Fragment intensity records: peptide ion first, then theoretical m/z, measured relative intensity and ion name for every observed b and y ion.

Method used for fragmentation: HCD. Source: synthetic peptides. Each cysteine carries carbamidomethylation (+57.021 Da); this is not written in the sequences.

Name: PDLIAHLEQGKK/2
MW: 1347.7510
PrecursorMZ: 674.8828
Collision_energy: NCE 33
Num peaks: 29
147.113 19 y1
213.087 79 b2
275.208 6 y2
326.171 100 b3
332.229 10 y3
420.240 7 y7²⁺
439.255 16 b4
445.243 1 b8²⁺
455.759 9 y8²⁺
460.288 14 y4
509.272 1 b9²⁺
510.292 10 b5
512.301 8 y9²⁺
568.843 35 y10²⁺
589.330 19 y5
601.830 10 b11²⁺
626.356 16 y11²⁺
647.351 21 b6
702.414 30 y6
760.435 12 b7
839.473 53 y7
889.478 11 b8
910.510 85 y8
1017.536 9 b9
1023.595 28 y9
1074.558 6 b10
1136.679 9 y10
1202.653 7 b11
1251.706 8 y11

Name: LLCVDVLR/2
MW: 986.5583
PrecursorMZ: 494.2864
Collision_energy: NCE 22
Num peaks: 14
175.119 4 y1
227.175 36 b2
288.203 2 y2
381.202 44 y6²⁺
387.206 16 b3
387.271 3 y3
437.744 18 y7²⁺
486.274 2 b4
502.298 19 y4
601.367 28 y5
700.370 1 b6
761.397 100 y6
813.454 1 b7
874.482 9 y7

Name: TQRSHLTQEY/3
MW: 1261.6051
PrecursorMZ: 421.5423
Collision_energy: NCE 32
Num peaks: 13
182.081 83 y1
230.114 19 b2
305.656 48 b5²⁺
362.198 51 b6²⁺
386.215 8 b3
412.722 50 b7²⁺
473.247 8 b4
476.752 29 b8²⁺
541.273 7 b9²⁺
610.306 100 b5
723.390 30 b6
824.437 12 b7
952.496 3 b8

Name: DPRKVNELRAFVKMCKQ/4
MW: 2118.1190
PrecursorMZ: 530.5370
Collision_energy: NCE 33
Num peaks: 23
147.076 100 y1
213.087 3 b2
275.171 11 y2
283.625 7 y4²⁺
347.672 6 y5²⁺
397.207 8 y6²⁺
427.570 16 y10³⁺
435.202 11 y3
442.914 1 b11³⁺
497.283 15 b4
506.259 5 y8²⁺
518.635 6 b13³⁺
562.315 2 b14³⁺
566.242 16 y4
584.320 5 y14³⁺
590.333 4 b10²⁺
615.659 3 b15³⁺
636.354 4 y15³⁺
640.852 4 y10²⁺
663.867 3 b11²⁺
694.337 5 y5
705.373 3 y11²⁺
762.395 3 y12²⁺

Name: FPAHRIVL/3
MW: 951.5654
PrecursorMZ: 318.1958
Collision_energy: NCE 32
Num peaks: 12
132.102 25 y1
231.170 5 y2
245.128 4 b2
305.166 17 b5²⁺
319.211 21 y5²⁺
354.729 9 y6²⁺
361.708 2 b6²⁺
403.256 7 y7²⁺
500.355 25 y4
609.326 6 b5
637.414 72 y5
708.452 100 y6

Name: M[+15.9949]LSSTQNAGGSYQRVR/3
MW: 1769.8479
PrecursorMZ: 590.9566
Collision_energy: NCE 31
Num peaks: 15
175.119 7 y1
261.127 14 b2
274.187 1 y2
348.159 3 b3
433.236 1 y7²⁺
461.746 4 y8²⁺
497.265 5 y9²⁺
554.286 10 y10²⁺
618.316 11 y11²⁺
668.839 15 y12²⁺
712.355 36 y13²⁺
749.341 1 b14²⁺
755.871 100 y14²⁺
812.414 14 y15²⁺
963.420 1 b10

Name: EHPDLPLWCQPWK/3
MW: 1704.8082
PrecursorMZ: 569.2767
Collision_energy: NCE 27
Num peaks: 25
147.113 8 y1
267.109 12 b2
333.192 4 y2
345.166 30 b6²⁺
359.671 8 y5²⁺
401.708 2 b7²⁺
430.245 31 y3
452.710 18 y6²⁺
479.188 5 b4
494.748 4 b8²⁺
557.779 10 y8²⁺
558.303 12 y4
574.763 2 b9²⁺
592.273 100 b5
638.793 1 b10²⁺
687.319 1 b11²⁺
689.325 13 b6
718.334 62 y5
802.409 49 b7
904.413 77 y6
988.489 7 b8
1017.497 10 y7
1114.550 3 y8
1148.519 1 b9
1276.578 1 b10

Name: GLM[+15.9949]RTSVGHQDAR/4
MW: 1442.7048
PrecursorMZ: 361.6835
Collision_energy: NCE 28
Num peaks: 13
171.113 8 b2
175.119 10 y1
246.156 52 y2
313.654 20 y5²⁺
342.165 16 y6²⁺
361.183 40 y3
376.195 10 y10³⁺
391.699 5 y7²⁺
425.207 100 y11³⁺
435.215 4 y8²⁺
489.242 31 y4
626.300 3 y5
683.322 7 y6

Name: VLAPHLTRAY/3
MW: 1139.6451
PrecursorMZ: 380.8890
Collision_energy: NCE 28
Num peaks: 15
182.081 2 y1
213.160 5 b2
253.118 1 y2
259.658 1 b5²⁺
380.709 76 y6²⁺
409.219 2 y3
429.235 100 y7²⁺
464.754 25 y8²⁺
510.267 17 y4
518.309 1 b5
521.296 18 y9²⁺
623.351 36 y5
760.410 19 y6
857.463 12 y7
928.500 1 y8

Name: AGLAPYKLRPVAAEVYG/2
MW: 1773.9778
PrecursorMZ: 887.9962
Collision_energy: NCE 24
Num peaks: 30
239.103 9 y2
242.150 26 b3
313.187 18 b4
338.171 3 y3
410.240 2 b5
467.214 1 y4
573.303 2 b6
619.374 4 b12²⁺
654.893 7 b13²⁺
701.398 2 b7
719.414 47 b14²⁺
731.906 43 y13²⁺
767.425 14 y14²⁺
768.948 100 b15²⁺
805.409 6 y8
814.482 4 b8
823.967 3 y15²⁺
850.480 53 b16²⁺
852.478 3 y16²⁺
961.510 6 y9
970.583 9 b9
1074.594 8 y10
1166.704 3 b11
1202.689 3 y11
1308.779 3 b13
1365.753 1 y12
1437.821 5 b14
1462.805 24 y13
1533.842 2 y14
1536.890 5 b15